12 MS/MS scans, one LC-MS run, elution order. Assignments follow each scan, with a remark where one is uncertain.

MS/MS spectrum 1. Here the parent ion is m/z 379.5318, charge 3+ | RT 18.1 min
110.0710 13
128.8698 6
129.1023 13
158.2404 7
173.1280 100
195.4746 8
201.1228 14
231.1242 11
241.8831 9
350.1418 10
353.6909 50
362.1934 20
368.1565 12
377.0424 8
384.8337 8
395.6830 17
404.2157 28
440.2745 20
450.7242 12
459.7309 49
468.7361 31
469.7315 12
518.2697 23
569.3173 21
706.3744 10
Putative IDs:
1. TVETHEHRK (0.99)
Fragment ions:
173.13: a2
353.69: y5 2+
459.73: y7-H2O 2+
468.74: y7 2+
404.22: y6 2+
518.27: y8 2+
569.32: y4
440.27: y3
201.12: b2
129.10: y1-H2O
110.07: imm. H
368.16: internal-ETH
706.37: y5

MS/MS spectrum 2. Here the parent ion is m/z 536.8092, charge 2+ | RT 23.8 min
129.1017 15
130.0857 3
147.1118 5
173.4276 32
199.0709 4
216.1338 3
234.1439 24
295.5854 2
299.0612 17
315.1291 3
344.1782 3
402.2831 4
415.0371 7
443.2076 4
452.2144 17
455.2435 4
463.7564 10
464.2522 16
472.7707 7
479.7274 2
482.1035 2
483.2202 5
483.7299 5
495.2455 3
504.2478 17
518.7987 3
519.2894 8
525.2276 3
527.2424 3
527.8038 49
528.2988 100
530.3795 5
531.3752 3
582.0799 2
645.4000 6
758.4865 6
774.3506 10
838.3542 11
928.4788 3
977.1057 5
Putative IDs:
1. QGEIDKVRK (0.99)
Fragment ions:
528.30: prec-NH3 2+
527.80: prec-H2O 2+
129.10: y1-H2O
463.76: b8 2+
472.77: y8 2+
758.49: y6
645.40: y5
530.38: y4
147.11: y1
402.28: y3
455.24: b8-NH3 2+
525.23: b5-H2O
315.13: b3
130.09: y1-NH3

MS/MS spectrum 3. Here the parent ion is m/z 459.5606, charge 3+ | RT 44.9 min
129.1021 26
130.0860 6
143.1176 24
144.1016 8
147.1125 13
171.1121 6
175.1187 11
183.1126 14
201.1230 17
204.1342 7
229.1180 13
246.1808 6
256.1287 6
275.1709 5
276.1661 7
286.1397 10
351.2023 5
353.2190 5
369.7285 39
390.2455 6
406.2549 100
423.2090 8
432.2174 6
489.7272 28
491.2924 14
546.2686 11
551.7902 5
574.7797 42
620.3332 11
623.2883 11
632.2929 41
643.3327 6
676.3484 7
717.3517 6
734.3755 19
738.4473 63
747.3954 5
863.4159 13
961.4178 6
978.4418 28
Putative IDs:
1. IDGLDENETSKR (0.50)
2. LDGLDENETSKR (0.50)
I/L variants: identical fragment masses.
Fragment ions, assuming the first:
574.78: y10 2+
632.29: y11 2+
978.44: y8
489.73: y8 2+
143.12: internal-GL-CO
734.38: y6
201.12: a2
491.29: y4
229.12: b2
863.42: y7
623.29: y11-H2O 2+
175.12: y1
546.27: y9 2+
620.33: y5
286.14: b3
423.21: y7-H2O 2+
432.22: y7 2+
390.25: y3
961.42: y8-NH3
171.11: internal-GL
717.35: y6-NH3

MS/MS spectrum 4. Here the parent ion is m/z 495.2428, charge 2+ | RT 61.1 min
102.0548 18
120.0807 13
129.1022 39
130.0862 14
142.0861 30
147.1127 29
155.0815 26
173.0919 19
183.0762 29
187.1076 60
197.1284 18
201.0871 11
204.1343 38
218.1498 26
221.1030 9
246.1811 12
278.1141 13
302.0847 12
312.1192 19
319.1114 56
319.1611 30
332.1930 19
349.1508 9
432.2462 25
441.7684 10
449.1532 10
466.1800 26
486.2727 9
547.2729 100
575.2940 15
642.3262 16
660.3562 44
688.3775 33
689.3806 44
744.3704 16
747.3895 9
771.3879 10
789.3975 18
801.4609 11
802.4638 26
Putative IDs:
1. EAEIDLDGK (0.99)
Fragment ions:
547.27: y5
187.11: y2-NH3
660.36: y6
129.10: y1-H2O
204.13: y2
319.16: y3
183.08: b2-H2O
147.11: y1
432.25: y4
312.12: b3-H2O
173.09: a2
102.05: a1
789.40: y7
130.09: y1-NH3
201.09: b2
771.39: y7-H2O

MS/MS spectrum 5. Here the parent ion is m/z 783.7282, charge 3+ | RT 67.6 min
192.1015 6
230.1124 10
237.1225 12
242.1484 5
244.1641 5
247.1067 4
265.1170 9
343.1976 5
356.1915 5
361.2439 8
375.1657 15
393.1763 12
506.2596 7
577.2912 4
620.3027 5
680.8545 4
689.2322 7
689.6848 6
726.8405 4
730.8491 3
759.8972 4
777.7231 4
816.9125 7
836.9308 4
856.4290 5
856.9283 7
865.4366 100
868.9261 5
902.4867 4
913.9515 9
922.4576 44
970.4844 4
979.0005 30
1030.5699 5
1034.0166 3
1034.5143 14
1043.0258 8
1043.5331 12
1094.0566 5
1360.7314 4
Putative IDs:
1. YTQLNPNSASQDKANNEITIK (0.99)
Fragment ions:
865.44: y16 2+
922.46: y17 2+
979.00: y18 2+
375.17: b3-H2O
1034.51: y19-NH3 2+
1043.53: y19 2+ isotope
237.12: a2
393.18: b3
230.11: internal-TQ
913.95: y17-NH3 2+
265.12: b2
361.24: y3
1043.03: y19 2+
856.93: y16-NH3 2+
816.91: y15 2+
506.26: b4
242.15: internal-QL
343.20: internal-TQL
356.19: internal-QLN
856.43: y16-H2O 2+
620.30: b5
777.72: prec-H2O 3+
902.49: y8
247.11: b2-H2O
970.48: y18-NH3 2+
680.85: y12 2+
1034.02: y19-H2O 2+

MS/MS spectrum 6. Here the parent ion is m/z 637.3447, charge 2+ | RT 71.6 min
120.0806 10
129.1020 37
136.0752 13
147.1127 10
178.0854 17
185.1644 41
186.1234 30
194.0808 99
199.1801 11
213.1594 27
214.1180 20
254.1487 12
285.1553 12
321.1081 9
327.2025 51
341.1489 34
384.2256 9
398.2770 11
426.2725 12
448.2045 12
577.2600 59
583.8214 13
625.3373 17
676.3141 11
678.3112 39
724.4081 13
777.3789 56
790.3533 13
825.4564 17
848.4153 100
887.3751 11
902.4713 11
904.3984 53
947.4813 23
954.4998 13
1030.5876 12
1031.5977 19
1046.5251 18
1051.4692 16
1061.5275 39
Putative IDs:
1. IVNVAVTPC[+58.0055]TAK (0.90)
Fragment ions:
848.42: y8
577.26: y5
777.38: y7
327.20: b3
185.16: a2
1061.53: y10
678.31: y6
129.10: y1-H2O
186.12: internal-VN-CO
213.16: b2
947.48: y9
214.12: internal-VN
426.27: b4
285.16: internal-NVA
398.28: a4
147.11: y1
384.23: internal-VNVA

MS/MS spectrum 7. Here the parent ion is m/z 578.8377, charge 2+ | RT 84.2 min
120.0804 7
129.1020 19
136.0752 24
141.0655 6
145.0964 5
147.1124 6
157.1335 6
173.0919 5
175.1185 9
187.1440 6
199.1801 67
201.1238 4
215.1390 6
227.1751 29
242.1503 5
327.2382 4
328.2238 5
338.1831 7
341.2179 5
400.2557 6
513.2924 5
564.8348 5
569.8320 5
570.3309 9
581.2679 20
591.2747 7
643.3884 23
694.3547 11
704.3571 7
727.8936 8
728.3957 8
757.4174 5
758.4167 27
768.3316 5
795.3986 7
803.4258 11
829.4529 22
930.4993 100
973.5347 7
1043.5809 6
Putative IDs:
1. IITADGNLLAR (0.99)
Fragment ions:
930.50: y9
199.18: a2
227.18: b2
758.42: y7
643.39: y6
829.45: y8
175.12: y1
187.14: internal-IT-CO
1043.58: y10
215.14: internal-IT
173.09: internal-TA
513.29: y10-H2O 2+
569.83: prec-H2O 2+
145.10: internal-TA-CO
341.22: internal-NLL
328.22: b3

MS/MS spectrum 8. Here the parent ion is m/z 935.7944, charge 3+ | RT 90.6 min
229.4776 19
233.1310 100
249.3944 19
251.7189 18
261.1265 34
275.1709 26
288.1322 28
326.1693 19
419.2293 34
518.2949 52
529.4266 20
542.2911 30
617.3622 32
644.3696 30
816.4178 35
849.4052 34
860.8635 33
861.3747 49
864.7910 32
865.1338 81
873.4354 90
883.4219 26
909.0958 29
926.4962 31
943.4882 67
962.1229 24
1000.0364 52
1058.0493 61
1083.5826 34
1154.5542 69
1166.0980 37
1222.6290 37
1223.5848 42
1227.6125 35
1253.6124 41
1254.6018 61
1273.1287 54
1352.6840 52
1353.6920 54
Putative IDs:
1. M(+15.99)ITDNTDLPVKGYNSGPLGGDQQIGAK (0.90)
Fragment ions:
233.13: a2
873.44: y9
943.49: y19 2+
1273.13: y25 2+
1000.04: y20 2+
816.42: y8
1083.58: y11
261.13: b2
644.37: y6
542.29: y11 2+
275.17: y3
326.17: internal-DLP
Further peaks fit a co-eluting peptide: FSALVVVGDGNGHVGVGTGK [z=2] - b4 419.23, b5 518.29, b6 617.36, y13 1154.55, y14 1253.61, b14 1352.68

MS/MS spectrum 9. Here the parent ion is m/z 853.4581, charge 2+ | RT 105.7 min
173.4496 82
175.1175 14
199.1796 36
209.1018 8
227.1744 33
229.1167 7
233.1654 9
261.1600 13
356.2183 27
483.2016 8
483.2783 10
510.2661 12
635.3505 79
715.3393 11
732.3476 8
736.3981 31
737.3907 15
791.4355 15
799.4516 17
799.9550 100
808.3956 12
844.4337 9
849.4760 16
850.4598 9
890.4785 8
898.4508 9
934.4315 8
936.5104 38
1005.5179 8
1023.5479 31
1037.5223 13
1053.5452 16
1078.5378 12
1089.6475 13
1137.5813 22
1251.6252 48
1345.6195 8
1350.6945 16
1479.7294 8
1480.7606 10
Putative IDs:
1. LLEVNNSSLTPLSYR (0.99)
Fragment ions:
635.35: y5
1251.63: y11
936.51: y8
199.18: a2
227.17: b2
1023.55: y9
736.40: y6
356.22: b3
1137.58: y10
849.48: y7
1350.69: y12
1053.55: b10-H2O
175.12: y1
1479.73: y13
1005.52: y9-H2O
229.12: internal-EV

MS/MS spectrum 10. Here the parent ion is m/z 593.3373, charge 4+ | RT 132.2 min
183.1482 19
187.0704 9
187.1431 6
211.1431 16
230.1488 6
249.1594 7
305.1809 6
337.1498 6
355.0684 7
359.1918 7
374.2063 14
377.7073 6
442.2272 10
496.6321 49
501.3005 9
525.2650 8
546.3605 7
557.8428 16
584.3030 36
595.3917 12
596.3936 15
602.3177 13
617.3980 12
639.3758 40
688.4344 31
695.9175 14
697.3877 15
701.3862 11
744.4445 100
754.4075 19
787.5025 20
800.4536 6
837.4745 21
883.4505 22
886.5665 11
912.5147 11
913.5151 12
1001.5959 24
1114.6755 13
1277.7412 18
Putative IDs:
1. TKEPGALGEPLYLDVVAALKGTK (0.99)
Fragment ions:
744.44: y14 2+
496.63: y14 3+
639.38: y12 2+
584.30: b6
688.43: y7
1001.60: y10
883.45: b9
837.47: y16 2+
787.50: y8
754.41: b8
183.15: internal-PL-CO
1277.74: y12
557.84: y11 2+
211.14: internal-PL
697.39: b7
374.21: internal-PLY
695.92: y13 2+
602.32: internal-PLYLD
1114.68: y11
617.40: y6
886.57: y9
701.39: internal-PLYLDV
442.23: b9 2+
187.07: internal-GE
501.30: y10 2+
525.27: internal-PGALGE
359.19: b3
546.36: y5
800.45: y15-NH3 2+
305.18: y3
230.15: b2
377.71: b8 2+

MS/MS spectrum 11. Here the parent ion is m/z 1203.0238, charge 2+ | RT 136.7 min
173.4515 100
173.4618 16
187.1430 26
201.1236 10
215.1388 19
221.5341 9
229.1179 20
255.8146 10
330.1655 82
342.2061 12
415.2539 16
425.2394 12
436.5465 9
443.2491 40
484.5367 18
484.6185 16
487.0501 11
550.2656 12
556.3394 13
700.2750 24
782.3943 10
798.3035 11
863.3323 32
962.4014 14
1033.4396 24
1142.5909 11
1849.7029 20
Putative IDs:
1. TLDLLDEDDDVQAVYHNWDE (0.90)
Fragment ions:
330.17: b3
443.25: b4
863.33: y6
187.14: a2
700.28: y5
1033.44: y8
229.12: internal-LD
1849.70: y15
215.14: b2
415.25: a4
962.40: y7
556.34: b5
425.24: b4-H2O
201.12: internal-LD-CO
782.39: b7-H2O

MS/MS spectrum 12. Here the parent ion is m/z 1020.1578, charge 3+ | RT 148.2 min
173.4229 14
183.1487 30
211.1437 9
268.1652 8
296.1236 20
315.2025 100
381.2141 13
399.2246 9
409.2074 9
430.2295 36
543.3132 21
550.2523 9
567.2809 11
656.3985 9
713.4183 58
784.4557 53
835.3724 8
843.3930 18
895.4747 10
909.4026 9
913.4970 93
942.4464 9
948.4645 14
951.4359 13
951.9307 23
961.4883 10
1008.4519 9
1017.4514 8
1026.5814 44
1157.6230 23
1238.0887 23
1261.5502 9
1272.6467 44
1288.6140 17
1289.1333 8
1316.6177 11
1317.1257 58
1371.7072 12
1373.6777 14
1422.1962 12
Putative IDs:
1. ESPIGTGFDAYKEEYVDMIEAGILDPAK (0.90)
Fragment ions:
315.20: y3
913.50: y9
713.42: y7
784.46: y8
1272.65: y12
1026.58: y10
430.23: y4
183.15: internal-PI-CO
1157.62: y11
543.31: y5
296.12: b3-H2O
1371.71: y13
1316.62: y24 2+
567.28: b6-H2O
399.22: internal-GILD
550.25: internal-YKEE
656.40: y6
211.14: internal-PI
409.21: b4-H2O
268.17: internal-PIG
835.37: b15-H2O 2+

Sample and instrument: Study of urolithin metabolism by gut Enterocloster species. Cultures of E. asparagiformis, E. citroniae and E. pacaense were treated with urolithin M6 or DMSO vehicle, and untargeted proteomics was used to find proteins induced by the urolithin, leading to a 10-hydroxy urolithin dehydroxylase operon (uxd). Proteolysis was carried out with trypsin. Which instrument? Orbitrap Fusion.